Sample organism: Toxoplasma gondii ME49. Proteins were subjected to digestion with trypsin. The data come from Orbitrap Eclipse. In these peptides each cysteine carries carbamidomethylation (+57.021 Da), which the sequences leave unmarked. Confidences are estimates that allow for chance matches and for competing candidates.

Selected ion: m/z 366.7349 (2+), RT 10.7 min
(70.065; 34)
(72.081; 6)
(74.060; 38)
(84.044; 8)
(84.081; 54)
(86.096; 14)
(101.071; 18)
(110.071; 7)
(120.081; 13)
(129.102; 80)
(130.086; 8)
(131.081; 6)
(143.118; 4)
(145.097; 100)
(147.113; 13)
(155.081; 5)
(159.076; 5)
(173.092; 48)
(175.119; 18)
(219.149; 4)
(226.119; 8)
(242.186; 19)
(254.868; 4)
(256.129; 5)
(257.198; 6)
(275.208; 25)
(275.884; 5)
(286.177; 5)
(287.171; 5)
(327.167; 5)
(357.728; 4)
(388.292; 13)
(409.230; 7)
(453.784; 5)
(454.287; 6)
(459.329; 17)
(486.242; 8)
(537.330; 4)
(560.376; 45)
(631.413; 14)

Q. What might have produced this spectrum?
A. TATALKK
Estimated confidence: very strong, 99%
Other contenders: none

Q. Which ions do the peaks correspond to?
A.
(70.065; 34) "n/a"
(72.081; 6) "n/a"
(74.060; 38) "a1"
(84.044; 8) "n/a"
(84.081; 54) "immonium K-17"
(86.096; 14) "immonium L/I"
(101.071; 18) "n/a"
(110.071; 7) "n/a"
(120.081; 13) "n/a"
(129.102; 80) "y1-18"
(130.086; 8) "y1-17"
(131.081; 6) "n/a"
(143.118; 4) "n/a"
(145.097; 100) "a2"
(147.113; 13) "y1"
(155.081; 5) "b2-18"
(159.076; 5) "n/a"
(173.092; 48) "b2"
(175.119; 18) "n/a"
(219.149; 4) "n/a"
(226.119; 8) "n/a"
(242.186; 19) "LK internal"
(254.868; 4) "n/a"
(256.129; 5) "b3-18"
(257.198; 6) "y2-18"
(275.208; 25) "y2"
(275.884; 5) "n/a"
(286.177; 5) "TAL internal"
(287.171; 5) "n/a"
(327.167; 5) "b4-18"
(357.728; 4) "p-18^2+"
(388.292; 13) "y3"
(409.230; 7) "n/a"
(453.784; 5) "n/a"
(454.287; 6) "n/a"
(459.329; 17) "y4"
(486.242; 8) "n/a"
(537.330; 4) "n/a"
(560.376; 45) "y5"
(631.413; 14) "y6"

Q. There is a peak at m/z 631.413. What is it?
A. The peak at m/z 631.413 is the ion y6, which here means the last 6 residues (ATALKK), charge 1+.